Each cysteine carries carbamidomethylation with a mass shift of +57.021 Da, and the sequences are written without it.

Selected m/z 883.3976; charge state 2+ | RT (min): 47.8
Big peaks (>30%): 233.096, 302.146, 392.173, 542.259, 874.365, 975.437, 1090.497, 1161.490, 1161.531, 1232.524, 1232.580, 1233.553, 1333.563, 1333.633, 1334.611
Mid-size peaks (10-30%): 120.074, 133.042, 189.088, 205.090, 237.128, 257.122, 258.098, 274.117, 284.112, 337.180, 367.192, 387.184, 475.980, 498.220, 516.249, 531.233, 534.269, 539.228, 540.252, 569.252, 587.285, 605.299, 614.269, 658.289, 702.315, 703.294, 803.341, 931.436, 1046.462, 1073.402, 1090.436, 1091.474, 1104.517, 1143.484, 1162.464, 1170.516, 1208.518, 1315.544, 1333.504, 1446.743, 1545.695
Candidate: MTSLTAADTATYFCGR (0.99)
PTMs: only the fixed ones
Chemical formula: C74H116N20O26S2
Monoisotopic mass: 1764.7811 Da
Intensity explained: 38%
Bond coverage: 8 of 15
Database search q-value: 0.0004
Stretches of unproven order: M1-T2, S3-L4, A7-D8, T9-A10, Y12-F13, C14-R16
Fragment annotation:
392.173  y3
702.315  y5
803.341  y6
975.437  y8
1161.490  y10
1232.524  y11
1333.563  y12
233.096  b2
534.269  b5
605.299  b6
1143.484  y10-H2O
658.289  y12-H2O 2+
516.249  b5-H2O
587.285  b6-H2O
1046.462  b11-H2O
133.042  imm C(cam)

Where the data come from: The peptides result from digestion with trypsin.